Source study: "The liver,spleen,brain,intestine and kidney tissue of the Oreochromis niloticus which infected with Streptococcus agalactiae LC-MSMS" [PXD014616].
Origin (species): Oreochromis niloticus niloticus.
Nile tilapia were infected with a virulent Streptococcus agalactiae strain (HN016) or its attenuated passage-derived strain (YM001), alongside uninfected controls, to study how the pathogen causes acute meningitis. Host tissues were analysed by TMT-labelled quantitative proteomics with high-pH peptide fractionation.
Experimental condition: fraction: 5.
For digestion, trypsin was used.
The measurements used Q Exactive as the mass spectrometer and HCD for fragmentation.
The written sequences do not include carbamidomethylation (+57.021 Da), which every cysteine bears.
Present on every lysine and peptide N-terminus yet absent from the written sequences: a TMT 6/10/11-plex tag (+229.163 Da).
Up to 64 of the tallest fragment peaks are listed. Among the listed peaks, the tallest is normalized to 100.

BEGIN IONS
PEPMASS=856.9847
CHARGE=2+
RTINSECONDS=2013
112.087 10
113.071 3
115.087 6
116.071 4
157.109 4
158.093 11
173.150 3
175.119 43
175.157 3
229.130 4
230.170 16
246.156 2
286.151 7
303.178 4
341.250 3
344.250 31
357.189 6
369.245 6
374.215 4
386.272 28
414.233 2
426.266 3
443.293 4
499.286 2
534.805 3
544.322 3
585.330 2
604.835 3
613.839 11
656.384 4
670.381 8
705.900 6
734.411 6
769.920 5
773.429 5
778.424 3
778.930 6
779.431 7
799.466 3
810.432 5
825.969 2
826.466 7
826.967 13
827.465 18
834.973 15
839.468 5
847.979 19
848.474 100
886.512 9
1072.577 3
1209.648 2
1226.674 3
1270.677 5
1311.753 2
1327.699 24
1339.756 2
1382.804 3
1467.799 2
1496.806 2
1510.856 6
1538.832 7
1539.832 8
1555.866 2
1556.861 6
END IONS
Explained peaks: 848.47: precursor-NH3++; 175.12: y(1); 386.27: b(1); 1327.70: y(15); 847.98: precursor-H2O++; 827.47: b(6); 230.17: tag ion; 158.09: y(1)-NH3; 613.84: b(11)++; 112.09: immonium R-NH3; 886.51: y(10); 670.38: b(12)++; 286.15: y(3)-NH3; 705.90: b(13)++; 734.41: b(14)++; 357.19: y(4)-NH3; 810.43: b(6)-NH3; 1270.68: y(14); 773.43: y(9); 443.29: b(2); 229.13: y(2)-NH3; 303.18: y(3); 157.11: y(1)-H2O; 374.22: y(4); 1226.67: b(11); 544.32: y(6); 534.81: b(9)++; 1072.58: y(12); 426.27: b(2)-NH3; 604.84: b(11)-H2O++; 799.47: a(6); 585.33: b(10)++; 1311.75: a(12); 1209.65: b(11)-NH3; 1339.76: b(12); 499.29: b(8)++; 246.16: y(2)
Proposed peptide: RGPTGEIGATGLAGAR
Match confidence: firm
Molecular formula: C69[13C]4H126N23[15N]O23 | Intensity explained: 70% | Cleavages seen: 13 of 15 | Source protein: Collagen type I alpha 2 (COL1A2, G9M6I6) | Precursor neutral mass: 1711.955 Da | Stretches of unproven order: P3-T4, G5-E6